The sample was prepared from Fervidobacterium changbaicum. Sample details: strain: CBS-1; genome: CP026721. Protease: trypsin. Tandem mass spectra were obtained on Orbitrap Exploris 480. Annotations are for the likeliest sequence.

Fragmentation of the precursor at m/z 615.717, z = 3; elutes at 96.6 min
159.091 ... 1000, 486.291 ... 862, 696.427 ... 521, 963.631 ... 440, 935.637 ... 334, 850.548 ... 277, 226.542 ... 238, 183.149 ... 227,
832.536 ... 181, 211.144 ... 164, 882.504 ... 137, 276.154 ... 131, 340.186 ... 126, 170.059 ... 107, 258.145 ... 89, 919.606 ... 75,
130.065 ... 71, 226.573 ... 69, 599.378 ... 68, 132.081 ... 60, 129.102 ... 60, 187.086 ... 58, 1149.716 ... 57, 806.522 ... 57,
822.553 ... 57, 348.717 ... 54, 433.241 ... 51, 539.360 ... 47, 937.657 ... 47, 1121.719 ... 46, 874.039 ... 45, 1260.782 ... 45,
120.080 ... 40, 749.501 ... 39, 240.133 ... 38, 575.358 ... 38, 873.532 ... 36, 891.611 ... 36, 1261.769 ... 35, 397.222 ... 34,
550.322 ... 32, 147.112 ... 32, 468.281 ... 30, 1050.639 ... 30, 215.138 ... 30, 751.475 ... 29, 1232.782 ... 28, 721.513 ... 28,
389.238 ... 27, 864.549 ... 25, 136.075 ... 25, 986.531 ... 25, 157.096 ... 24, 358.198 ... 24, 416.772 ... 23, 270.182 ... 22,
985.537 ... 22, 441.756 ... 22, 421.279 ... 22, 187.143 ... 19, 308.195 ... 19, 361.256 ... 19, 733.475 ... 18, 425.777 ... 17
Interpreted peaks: 129.102: a2, 147.112: y1, 157.096: b2, 159.091: imm W, 183.149: PI-28 internal, 187.143: IT-28 internal, 211.144: PI internal, 215.138: IT internal, 258.145: y2-18, 270.182: b3, 276.154: y2, 308.195: PIP internal, 340.186: PIE internal, 348.717: y6(2+), 389.238: y3, 397.222: IWP internal, 416.772: b8-18(2+), 421.279: PIPI internal, 425.777: b8(2+), 433.241: y7-17(2+), 441.756: y7(2+), 468.281: y4-18, 486.291: y4, 539.360: b5, 550.322: PIPIE internal, 575.358: b10(2+), 599.378: y5, 696.427: y6, 749.501: b7, 822.553: a8, 832.536: b8-18, 850.548: b8, 873.532: y15(2+), 874.039: y15(2+) 13C, 882.504: y7, 935.637: a9, 963.631: b9, 1121.719: a10, 1149.716: b10
Best match: VGLLRPITIWPIPIEK
Match confidence: near certain, 99%
Bond coverage: 13 of 15
Protein match: 2-oxoacid:acceptor oxidoreductase subunit alpha (CBS1_05665, A0ABX5QS80)
Protein positions: 309-324
Precursor neutral mass: 1844.129 Da
Order taken from the database: L4-R5, P6-I7